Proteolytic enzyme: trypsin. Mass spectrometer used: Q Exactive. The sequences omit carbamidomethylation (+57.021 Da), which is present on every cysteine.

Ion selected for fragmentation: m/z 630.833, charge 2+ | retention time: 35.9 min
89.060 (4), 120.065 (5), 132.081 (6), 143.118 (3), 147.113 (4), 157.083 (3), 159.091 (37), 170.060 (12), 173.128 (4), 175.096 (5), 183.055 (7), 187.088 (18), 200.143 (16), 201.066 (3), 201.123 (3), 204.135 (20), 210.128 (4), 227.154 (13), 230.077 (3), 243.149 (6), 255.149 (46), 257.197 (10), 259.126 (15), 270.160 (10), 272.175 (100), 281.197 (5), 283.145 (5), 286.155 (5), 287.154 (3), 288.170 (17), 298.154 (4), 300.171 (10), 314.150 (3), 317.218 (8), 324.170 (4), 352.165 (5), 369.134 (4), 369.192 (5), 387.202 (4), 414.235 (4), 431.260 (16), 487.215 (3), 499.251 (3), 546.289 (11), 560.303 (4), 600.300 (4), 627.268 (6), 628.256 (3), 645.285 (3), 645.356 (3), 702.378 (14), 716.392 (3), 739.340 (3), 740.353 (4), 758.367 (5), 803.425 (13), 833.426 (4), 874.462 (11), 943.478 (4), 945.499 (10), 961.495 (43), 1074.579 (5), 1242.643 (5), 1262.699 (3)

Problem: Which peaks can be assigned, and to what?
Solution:
  147.113 y1 +K
  204.135 y2 +G
  317.218 y3 +I
  431.260 y4 +N
  546.289 y5 +D
  645.356 y6 +V
  702.378 y7 +G
  803.425 y8 +T
  874.462 y9 +A
  961.495 y10 +S
  1074.579 y11 +I
  300.171 b2 +WI
  387.202 b3 +S
  414.235 y4-NH3
  943.478 y10-H2O
  369.192 b3-H2O
  272.175 a2
  173.128 IS-CO internal
  201.123 IS internal
  230.077 DN internal
  159.091 immonium W

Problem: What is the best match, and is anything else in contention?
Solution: WISATGVDNIGK
Confidence: 99%

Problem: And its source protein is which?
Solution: Ribulose bisphosphate carboxylase/oxygenase activase, chloroplastic (LOC112292188, A0A2K1JCZ6, Physcomitrium patens), residues 362 to 373.

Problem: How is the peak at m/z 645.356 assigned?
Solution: m/z 645.356: y6, the last 6 residues (VDNIGK), charge 1+.

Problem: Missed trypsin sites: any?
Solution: It has none.